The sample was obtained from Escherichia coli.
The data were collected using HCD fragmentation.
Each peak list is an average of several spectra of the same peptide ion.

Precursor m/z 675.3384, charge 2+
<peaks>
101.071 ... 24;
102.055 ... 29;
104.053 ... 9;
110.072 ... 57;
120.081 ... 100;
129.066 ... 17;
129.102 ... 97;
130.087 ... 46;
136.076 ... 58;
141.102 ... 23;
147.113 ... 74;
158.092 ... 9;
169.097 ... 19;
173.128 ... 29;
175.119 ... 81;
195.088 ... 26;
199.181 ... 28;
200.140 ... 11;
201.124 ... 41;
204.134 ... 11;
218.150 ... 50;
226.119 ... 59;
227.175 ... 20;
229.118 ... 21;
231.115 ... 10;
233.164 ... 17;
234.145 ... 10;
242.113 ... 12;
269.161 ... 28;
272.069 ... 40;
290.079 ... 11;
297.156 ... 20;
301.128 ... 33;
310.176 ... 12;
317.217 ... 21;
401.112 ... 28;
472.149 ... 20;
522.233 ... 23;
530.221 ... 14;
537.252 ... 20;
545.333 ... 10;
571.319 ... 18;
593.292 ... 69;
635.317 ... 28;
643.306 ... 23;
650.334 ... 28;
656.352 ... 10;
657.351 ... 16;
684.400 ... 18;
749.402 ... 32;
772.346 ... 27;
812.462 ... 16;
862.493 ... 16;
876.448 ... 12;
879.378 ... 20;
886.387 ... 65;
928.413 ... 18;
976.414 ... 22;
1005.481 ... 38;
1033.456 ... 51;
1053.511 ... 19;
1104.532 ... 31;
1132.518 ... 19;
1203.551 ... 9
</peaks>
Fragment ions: 102.06 [imm. E], 120.08 [imm. F], 129.10 [y1-H2O], 130.09 [y1-NH3], 147.11 [y1], 200.14 [y2-H2O], 201.12 [y2-NH3], 218.15 [y2], 317.22 [y3], 530.22 [b4], 643.31 [b5], 772.35 [b6], 886.39 [b7], 1033.46 [b8], 1104.53 [a9], 1132.52 [b9], 1203.55 [b10]
Top hit: RDEEIENFVAK
How sure: 0.99
Competing matches: none
Mods: none
Chemical formula: C58H92N16O21
Matched intensity: 38%
Species: Escherichia coli
Stretches of unproven order: R1-E4